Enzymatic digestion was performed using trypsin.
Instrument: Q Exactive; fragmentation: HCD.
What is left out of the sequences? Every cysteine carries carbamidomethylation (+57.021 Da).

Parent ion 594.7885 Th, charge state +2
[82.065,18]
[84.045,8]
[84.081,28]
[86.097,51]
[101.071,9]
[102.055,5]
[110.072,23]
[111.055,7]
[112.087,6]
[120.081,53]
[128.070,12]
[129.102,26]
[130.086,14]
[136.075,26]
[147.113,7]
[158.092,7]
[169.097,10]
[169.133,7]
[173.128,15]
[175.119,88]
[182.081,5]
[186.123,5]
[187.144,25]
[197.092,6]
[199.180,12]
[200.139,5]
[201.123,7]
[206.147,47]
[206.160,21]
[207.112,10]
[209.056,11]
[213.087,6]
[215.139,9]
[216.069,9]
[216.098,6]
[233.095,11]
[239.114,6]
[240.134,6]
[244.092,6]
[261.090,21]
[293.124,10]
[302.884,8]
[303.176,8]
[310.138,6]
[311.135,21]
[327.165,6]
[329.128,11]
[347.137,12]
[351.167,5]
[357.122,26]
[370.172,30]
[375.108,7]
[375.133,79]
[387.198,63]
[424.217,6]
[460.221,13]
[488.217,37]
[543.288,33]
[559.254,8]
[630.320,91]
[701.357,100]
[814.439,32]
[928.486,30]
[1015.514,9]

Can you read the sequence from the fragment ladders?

Precursor at m/z 594.7885 and 2+, hence neutral mass 1187.562 Da.

y ladder as read from the C-terminus, with water plus a proton (19.018) as the base:
y1 175.119: +156.101 = R
y3 387.198: +212.079 = possibly D + P (order not shown)
y? 543.288: +156.090 = possibly R, or G + V (order not shown)
y? 630.320: +87.032 = S
y? 701.357: +71.037 = A
y? 814.439: +113.082 = L/I
y? 928.486: +114.047 = N
y? 1015.514: +87.028 = S
The last y ion falls 173.06 short of MH+, which corresponds to M(+15.99) with the terminal +26.02

b-ion series, N-terminus onward, starting at 1.007 (a proton):
b2 261.090: +260.083 = possibly E + M (order not shown)
b3 375.133: +114.043 = N
b4 488.217: +113.084 = L/I
b5 559.254: +71.037 = A

These steps get as far as (+26)-M(ox)SNLAS{156.090}{212.079}R, leaving the gaps open. L stands for leucine or isoleucine, which have the same mass.

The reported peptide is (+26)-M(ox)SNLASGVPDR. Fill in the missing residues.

The gap of 156.090 is GV, calculated 156.090.
The gap of 212.079 is PD, calculated 212.080.
Calculated mass 1187.560 Da; observed 1187.562 Da.

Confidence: strong, 90%
Assigned peaks: Imm-L/I (86.097), Imm-R-NH3 (112.087), y1-NH3 (158.092), y1 (175.119), b2-CH4SO (197.092), internal PD (213.087), internal ASG (216.098), a2 (233.095), b2 (261.090), b3-CH4SO (311.135), a3 (347.137), b3-H2O (357.122), y3-NH3 (370.172), b3 (375.133), y3 (387.198), b4-CH4SO (424.217), a4 (460.221), b4 (488.217), y5 (543.288), b5 (559.254), y6 (630.320), y7 (701.357), y8 (814.439), y9 (928.486), y10 (1015.514)